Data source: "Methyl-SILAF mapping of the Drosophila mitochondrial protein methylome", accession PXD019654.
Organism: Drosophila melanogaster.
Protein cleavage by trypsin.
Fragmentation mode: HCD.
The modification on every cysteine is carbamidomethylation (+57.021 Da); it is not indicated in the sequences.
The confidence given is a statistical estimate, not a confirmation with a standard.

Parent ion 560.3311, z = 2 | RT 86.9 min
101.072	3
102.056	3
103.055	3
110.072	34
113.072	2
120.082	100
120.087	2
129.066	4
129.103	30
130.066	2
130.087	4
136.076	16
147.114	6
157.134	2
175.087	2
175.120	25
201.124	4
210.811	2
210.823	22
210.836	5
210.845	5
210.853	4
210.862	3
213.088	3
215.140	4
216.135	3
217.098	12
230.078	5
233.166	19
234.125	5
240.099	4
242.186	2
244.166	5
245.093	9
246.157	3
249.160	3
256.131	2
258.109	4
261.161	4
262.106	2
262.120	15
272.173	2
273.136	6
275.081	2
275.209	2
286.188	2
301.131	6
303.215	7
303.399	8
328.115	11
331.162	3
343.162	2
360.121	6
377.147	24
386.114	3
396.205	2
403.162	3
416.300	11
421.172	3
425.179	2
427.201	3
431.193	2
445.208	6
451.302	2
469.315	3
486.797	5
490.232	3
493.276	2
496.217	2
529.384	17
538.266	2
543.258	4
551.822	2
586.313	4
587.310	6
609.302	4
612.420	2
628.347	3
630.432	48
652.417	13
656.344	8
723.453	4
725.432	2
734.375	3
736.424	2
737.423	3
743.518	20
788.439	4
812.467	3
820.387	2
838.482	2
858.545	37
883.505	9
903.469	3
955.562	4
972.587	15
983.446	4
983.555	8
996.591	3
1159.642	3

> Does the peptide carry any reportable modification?
No, none to report.

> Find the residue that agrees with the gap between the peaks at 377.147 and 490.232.
The distance between the peaks is 113.085, which fits the residue mass of leucine or isoleucine (L/I), 113.084.

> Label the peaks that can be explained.
175.120: y1, 303.215: y2, 416.300: y3, 529.384: y4, 630.432: y5, 743.518: y6, 858.545: y7, 972.587: y8, 486.797: y8++, 262.120: b2, 377.147: b3, 490.232: b4, 286.188: y2-NH3, 612.420: y5-H2O, 955.562: y8-NH3, 245.093: b2-NH3, 360.121: b3-NH3, 234.125: a2, 551.822: precursor-NH3++, 215.140: LT internal, 230.078: ND internal, 242.186: IK internal, 343.162: NDL internal, 120.082: Imm-F

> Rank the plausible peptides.
  FNDLTLIKR 99%

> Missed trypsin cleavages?
Number missed: 1, directly after K8.